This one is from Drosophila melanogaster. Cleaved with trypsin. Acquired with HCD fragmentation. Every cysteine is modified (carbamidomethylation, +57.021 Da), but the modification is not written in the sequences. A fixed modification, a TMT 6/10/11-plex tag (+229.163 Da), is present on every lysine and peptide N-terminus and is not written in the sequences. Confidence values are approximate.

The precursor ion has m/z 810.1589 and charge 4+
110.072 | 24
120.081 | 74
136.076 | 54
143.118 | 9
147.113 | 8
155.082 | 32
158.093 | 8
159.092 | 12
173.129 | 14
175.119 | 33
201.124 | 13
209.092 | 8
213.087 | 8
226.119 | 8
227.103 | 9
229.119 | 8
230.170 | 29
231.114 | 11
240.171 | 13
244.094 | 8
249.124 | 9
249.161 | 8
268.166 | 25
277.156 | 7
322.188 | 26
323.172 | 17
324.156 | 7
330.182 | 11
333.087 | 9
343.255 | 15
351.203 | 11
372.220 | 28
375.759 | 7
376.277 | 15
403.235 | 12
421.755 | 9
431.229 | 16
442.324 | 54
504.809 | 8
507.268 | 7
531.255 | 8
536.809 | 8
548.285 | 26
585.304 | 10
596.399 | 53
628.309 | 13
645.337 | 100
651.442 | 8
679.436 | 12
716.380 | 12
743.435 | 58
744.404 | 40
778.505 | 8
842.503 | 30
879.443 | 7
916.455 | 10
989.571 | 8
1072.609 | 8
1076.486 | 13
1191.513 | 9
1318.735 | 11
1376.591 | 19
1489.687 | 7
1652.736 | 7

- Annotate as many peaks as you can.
  175.12 [y1] | 322.19 [y2] | 226.12 [y3^2+] | 548.29 [y4] | 645.34 [y5] | 323.17 [y5^2+] | 744.40 [y6] | 916.46 [y8] | 1076.49 [y9] | 1191.51 [y10] | 1376.59 [y12] | 1489.69 [y13] | 1652.74 [y14] | 343.26 [b1] | 442.32 [b2] | 596.40 [b4] | 743.44 [b5] | 842.50 [b6] | 989.57 [b7] | 1318.74 [b10] | 158.09 [y1-NH3] | 531.26 [y4-NH3] | 628.31 [y5-NH3] | 679.44 [b5-CH4SO] | 778.51 [b6-CH4SO] | 1072.61 [b8-H2O] | 155.08 [PG internal] | 173.13 [TV-CO internal] | 201.12 [TV internal] | 209.09 [EP-H2O internal] | 227.10 [EP internal] | 229.12 [VE internal] | 231.11 [FT-H2O internal] | 244.09 [QD internal] | 249.12 [FT internal] | 249.16 [IY-CO internal] | 268.17 [PGI internal] | 277.16 [IY internal] | 324.16 [PPE internal] | 333.09 [DCG internal] | 431.23 [PGIY internal] | 120.08 [F immonium] | 136.08 [Y immonium] | 230.17 [intact tag]

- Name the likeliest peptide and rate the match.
  IVPGM[Oxidation]VFTVEPGIYIGQDCGDVPPEFR
Confidence: 0.99
Could also be: nothing close

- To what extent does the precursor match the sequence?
  Calculated m/z: 810.1595; error: -0.7 ppm.

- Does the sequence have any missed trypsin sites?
  Zero.